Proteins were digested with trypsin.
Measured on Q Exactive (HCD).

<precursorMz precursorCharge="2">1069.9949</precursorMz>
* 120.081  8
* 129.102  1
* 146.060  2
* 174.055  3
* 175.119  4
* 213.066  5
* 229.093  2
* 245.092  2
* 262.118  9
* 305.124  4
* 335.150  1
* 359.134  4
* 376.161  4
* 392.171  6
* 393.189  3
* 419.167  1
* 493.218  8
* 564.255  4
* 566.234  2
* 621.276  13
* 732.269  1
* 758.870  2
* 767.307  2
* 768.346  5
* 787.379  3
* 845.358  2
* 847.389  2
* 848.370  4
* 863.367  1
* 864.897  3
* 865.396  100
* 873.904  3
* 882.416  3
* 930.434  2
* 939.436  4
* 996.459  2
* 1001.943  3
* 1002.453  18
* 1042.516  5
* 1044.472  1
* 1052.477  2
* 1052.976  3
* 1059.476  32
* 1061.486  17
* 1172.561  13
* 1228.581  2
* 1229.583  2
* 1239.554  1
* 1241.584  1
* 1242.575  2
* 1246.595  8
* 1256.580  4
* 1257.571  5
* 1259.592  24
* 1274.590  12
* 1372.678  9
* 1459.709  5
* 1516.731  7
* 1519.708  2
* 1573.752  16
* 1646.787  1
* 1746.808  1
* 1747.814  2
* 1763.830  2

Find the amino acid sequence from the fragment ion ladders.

The precursor has m/z 1069.9949 and charge 2+, which gives a neutral mass of 2137.975 Da.

y series, reading in from the C-terminus, initial value water plus a proton (19.018):
y1 175.119: +156.101 = R
y2 335.150: +160.031 = C(+57.02)
y3 392.171: +57.021 = G
y4 493.218: +101.047 = T
y5 564.255: +71.037 = A
y6 621.276: +57.021 = G
y7 768.346: +147.070 = F
y8 865.396: +97.050 = P
y9 1002.453: +137.057 = H
y10 1059.476: +57.023 = G
y11 1172.561: +113.085 = L/I
y12 1259.592: +87.031 = S
y13 1372.678: +113.086 = L/I
y14 1459.709: +87.031 = S
y15 1516.731: +57.022 = G
y16 1573.752: +57.021 = G
y17 1763.830: +190.078 = W(+3.99)
Subtract the last y ion from the whole peptide (MH+): 375.15 = a gap, left open

Here is the b series, read from the N-terminus and starting from a proton (1.007):
b2 262.118: +261.111 = a gap consistent with F + N
b3 376.161: +114.043 = N
b4 566.234: +190.073 = W(+3.99)
b 767.307: +201.073 = a gap consistent with N + S
b 1274.590: +507.283 = a gap, left open
b 1747.814: +473.224 = a gap, left open
Difference between MH+ less water and the last b ion: 373.16 = a gap, left open

From these steps alone: <gap 261.111>NW[Trp->Kynurenin]GGSLSLGHPFGATGC[Carbamidomethyl]R. Any L could be I.

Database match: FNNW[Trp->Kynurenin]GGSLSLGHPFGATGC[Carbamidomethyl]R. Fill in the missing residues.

Gap 261.111 -> FN (261.111)
Calculated mass 2137.975 Da; observed 2137.975 Da.

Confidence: strong, 90%
Interpreted peaks: y_8 at 865.40, y_10 at 1059.48, y_12 at 1259.59, y_9 at 1002.45, precursor-NH3 2+ at 1061.49, y_16 at 1573.75, y_11 at 1172.56, y_6 at 621.28, b_12 at 1274.59, b_2 at 262.12, y_13 at 1372.68, imm(F) at 120.08, y_4 at 493.22, a_12 at 1246.60, y_15 at 1516.73, y_3 at 392.17, y_7 at 768.35, y_14 at 1459.71, b_12-NH3 at 1257.57, b_3 at 376.16, y_5 at 564.26, y_8-NH3 at 848.37, y_1 at 175.12, y_18 2+ at 939.44, b_12-H2O at 1256.58, b_3-NH3 at 359.13, int NW[Trp->Kynurenin] at 305.12, y_16 2+ at 787.38, y_17-NH3 2+ at 873.90, y_17 2+ at 882.42, int NN at 229.09, y_19 2+ at 996.46, y_15 2+ at 758.87, y_8-H2O at 847.39, b_4 at 566.23, y_17 at 1763.83, b_17 at 1747.81, b_7 at 767.31, b_2-NH3 at 245.09, y_12-NH3 at 1242.58, y_18-H2O 2+ at 930.43, b_8-NH3 at 863.37, int NNW[Trp->Kynurenin] at 419.17, y_17-NH3 at 1746.81, y_12-H2O at 1241.58, y_2 at 335.15